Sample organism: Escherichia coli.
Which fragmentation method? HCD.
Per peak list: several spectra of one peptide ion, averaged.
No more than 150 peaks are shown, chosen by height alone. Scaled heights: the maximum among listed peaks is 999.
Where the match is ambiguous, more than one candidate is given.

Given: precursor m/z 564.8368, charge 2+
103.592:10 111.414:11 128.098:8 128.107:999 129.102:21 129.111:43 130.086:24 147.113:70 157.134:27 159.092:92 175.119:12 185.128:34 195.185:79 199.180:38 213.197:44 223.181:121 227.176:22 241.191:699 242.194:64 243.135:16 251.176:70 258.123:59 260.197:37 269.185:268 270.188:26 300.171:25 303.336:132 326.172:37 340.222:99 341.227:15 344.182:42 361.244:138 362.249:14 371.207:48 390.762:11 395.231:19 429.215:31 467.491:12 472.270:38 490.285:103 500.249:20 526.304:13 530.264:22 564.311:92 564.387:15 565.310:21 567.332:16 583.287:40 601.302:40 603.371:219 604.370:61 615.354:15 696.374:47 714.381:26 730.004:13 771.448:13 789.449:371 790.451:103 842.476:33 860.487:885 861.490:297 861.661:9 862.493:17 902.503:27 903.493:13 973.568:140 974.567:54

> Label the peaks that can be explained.
y1 +K 147.113, y2 +L 260.197, y3 +T 361.244, y4 +E 490.285, y5 +L 603.371, y6 +W 789.449, y6++ 395.231, y7 +A 860.487, y8 +L 973.568, b2 +(ac)-LL 269.185, b3 +A 340.222, b4 +W 526.304, y1-H2O 129.102, y1-NH3 130.086, y4-H2O 472.270, y7-H2O 842.476, b2-H2O 251.176, a1 128.107, a2 241.191, internal LA-CO 157.134, internal LA 185.128, internal LE 243.135, internal AW 258.123, internal WL 300.171, internal LET-H2O 326.172, internal LET 344.182, internal LAW 371.207, internal WLE 429.215, internal AWLE 500.249, internal WLET 530.264, imm. W 159.092, a1 isotope 129.111, a2 isotope 242.194, b2 isotope 270.188, b3 isotope 341.227, y3 isotope 362.249, y5 isotope 604.370, y6 isotope 790.451, y7 isotope 861.490, y7 2nd isotope 862.493, y8 isotope 974.567

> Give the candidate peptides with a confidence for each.
  (ac)-LLAWLETLK: firm

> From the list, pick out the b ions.
b2, b3 and b4.

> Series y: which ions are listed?
y1, y2, y3, y4, y5, y6, y7 and y8.

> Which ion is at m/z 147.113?
What appears at m/z 147.113 is y1, namely the last residue (K), charge 1+.